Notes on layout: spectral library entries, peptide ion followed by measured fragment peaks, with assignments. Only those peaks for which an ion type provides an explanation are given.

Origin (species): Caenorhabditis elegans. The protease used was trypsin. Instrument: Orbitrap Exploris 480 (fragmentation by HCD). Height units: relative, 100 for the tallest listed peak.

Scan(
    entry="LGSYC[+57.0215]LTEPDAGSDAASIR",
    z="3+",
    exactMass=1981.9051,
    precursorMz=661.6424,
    x=np.array([129.065, 136.075, 171.112, 175.069, 175.118, 185.090, 201.121, 203.065, 213.086, 284.122, 375.231, 415.202, 446.271, 517.306, 521.245, 530.254, 581.235, 632.331, 694.319, 719.366, 776.385, 847.417, 906.396, 924.403, 962.443, 1041.502, 1059.507, 1136.493]),
    RelativeIntensity=np.array([8, 23, 11, 9, 29, 15, 12, 9, 57, 27, 19, 8, 46, 56, 24, 62, 17, 59, 9, 38, 100, 50, 22, 16, 32, 14, 36, 9]),
    assignment=["int AG", "Y immonium", "b2", "int SD-CO", "y1", "int PD-CO", "int SI", "int SD", "int PD", "int PDA", "y3", "y9-H2O(2+)", "y4", "y5", "y11-H2O(2+)", "y11(2+)", "b5", "y6", "b6", "y7", "y8", "y9", "b8-H2O", "b8", "y10", "y11-H2O", "y11", "b10"]
)
Match confidence: very high

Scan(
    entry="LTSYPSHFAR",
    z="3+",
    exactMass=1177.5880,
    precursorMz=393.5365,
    x=np.array([120.080, 136.075, 161.091, 175.118, 187.144, 189.087, 197.127, 215.139, 246.153, 265.644, 285.132, 309.160, 348.681, 357.685, 439.216, 530.281, 617.307, 714.364, 877.426]),
    RelativeIntensity=np.array([19, 90, 9, 26, 24, 9, 7, 11, 6, 13, 6, 9, 9, 82, 20, 10, 24, 100, 9]),
    assignment=["F immonium", "Y immonium", "int TS-CO", "y1", "a2", "int TS", "b2-H2O", "b2", "y2", "y4(2+)", "int HF", "y5(2+)", "y6-H2O(2+)", "y6(2+)", "y7(2+)", "y4", "y5", "y6", "y7"]
)
Match confidence: very high